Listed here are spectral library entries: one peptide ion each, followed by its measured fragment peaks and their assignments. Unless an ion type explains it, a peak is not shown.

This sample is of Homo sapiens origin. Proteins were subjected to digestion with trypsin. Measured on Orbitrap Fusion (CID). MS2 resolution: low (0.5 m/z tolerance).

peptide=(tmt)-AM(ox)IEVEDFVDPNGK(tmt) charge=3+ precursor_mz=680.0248
322.82	39 (y4²⁺)
376.32	19 (y1)
433.33	13 (y2)
517.46	19 (b7²⁺)
547.30	12 (y3)
590.99	72 (b8²⁺)
626.18	17 (y4-H2O)
640.50	86 (b9²⁺)
644.56	100 (y4)
690.06	11 (b4)
759.30	58 (y5)
760.43	10 (y5+i)
789.24	16 (b5)
858.17	9 (y6)
1033.25	24 (b7)
1180.28	8 (b8)
1394.54	18 (b10)
1395.58	8 (b10+i)
Certainty: confident

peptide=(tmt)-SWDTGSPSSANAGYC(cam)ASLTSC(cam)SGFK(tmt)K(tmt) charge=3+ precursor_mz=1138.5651
618.33	57 (b3)
733.60	47 (y2)
863.26	84 (b6)
864.45	35 (b6+i)
937.37	31 (y4)
983.84	26 (y13²⁺)
1047.89	66 (y15²⁺)
1105.36	36 (y16²⁺)
1116.51	80 (b9-H2O)
1117.69	24 (b9-H2O+i)
1184.27	29 (y18²⁺)
1258.54	29 (b23-H2O²⁺)
1271.57	72 (y7)
1276.01	100 (y20²⁺)
1319.47	45 (b11 or y21²⁺)
1372.52	51 (y8)
1389.84	30 (y23-H2O²⁺)
1390.50	24 (b12)
1399.17	58 (y23²⁺)
1485.81	34 (y9)
1549.30	29 (y25²⁺)
1572.84	32 (y10)
1610.84	38 (b14)
1803.78	24 (y12)
Certainty: confident

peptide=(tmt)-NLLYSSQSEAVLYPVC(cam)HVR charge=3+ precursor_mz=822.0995
465.99	16 (y7²⁺)
570.34	28 (b3)
652.98	22 (b10-H2O²⁺)
662.13	84 (b10²⁺)
711.66	44 (b11²⁺)
733.32	41 (b4)
734.36	21 (b4+i)
767.32	100 (y6)
768.37	53 (y6+i)
802.44	22 (b5-H2O)
930.23	57 (y7)
931.18	33 (y7+i)
1035.24	16 (b7)
1145.91	13 (b18²⁺)
1322.50	9 (b10)
1323.52	7 (b10+i)
Certainty: confident

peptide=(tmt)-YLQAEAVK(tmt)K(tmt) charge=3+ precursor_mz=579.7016
365.28	12 (a1)
376.33	38 (y1)
377.32	9 (y1+i)
393.27	28 (b1)
452.55	100 (y4²⁺)
478.39	6 (a2)
506.40	25 (b2)
507.59	11 (b2+i)
552.84	50 (y6²⁺)
616.60	49 (y7²⁺)
634.36	24 (b3)
673.19	87 (y8²⁺)
681.67	36 (b8²⁺)
705.33	12 (b4)
834.36	33 (b5)
835.51	7 (b5+i)
Certainty: confident